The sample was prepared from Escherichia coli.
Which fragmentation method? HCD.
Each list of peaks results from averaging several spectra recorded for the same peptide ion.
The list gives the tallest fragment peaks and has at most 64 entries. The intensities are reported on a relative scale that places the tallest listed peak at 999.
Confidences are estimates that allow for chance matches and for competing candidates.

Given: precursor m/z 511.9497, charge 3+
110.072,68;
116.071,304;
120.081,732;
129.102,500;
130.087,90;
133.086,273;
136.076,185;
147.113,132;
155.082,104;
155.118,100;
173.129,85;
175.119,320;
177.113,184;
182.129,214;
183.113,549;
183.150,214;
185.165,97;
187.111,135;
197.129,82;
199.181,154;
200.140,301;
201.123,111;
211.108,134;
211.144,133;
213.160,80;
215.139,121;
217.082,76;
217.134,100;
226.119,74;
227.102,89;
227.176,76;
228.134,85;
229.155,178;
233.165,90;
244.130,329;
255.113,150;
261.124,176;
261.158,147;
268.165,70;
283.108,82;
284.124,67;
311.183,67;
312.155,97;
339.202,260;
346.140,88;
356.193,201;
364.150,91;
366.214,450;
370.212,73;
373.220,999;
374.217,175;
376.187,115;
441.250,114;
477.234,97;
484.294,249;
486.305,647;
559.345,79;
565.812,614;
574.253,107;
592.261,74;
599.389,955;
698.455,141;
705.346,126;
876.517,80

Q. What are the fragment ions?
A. y1 +R 175.119, y3 +PT 373.220, y3²⁺ 187.111, y4 +L 486.305, y5 +I 599.389, y6 +V 698.455, b2 +LS 201.123, b4 +EF 477.234, b6 +LD 705.346, y3-NH3 356.193, b2-H2O 183.113, b3-H2O 312.155, a2 173.129, internal DMV 346.140, internal SEF 364.150, internal FLD 376.187, immonium F 120.081, y3 iso1 374.217

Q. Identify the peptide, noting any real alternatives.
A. LSEFLDMVILPTR [almost certain]

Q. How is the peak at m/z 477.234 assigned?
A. The signal at m/z 477.234 is annotated b4: the first 4 residues (LSEF), charge 1+.

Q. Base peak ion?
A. m/z 373.220 is assigned as y3, that is, the last 3 residues (PTR), charge 1+.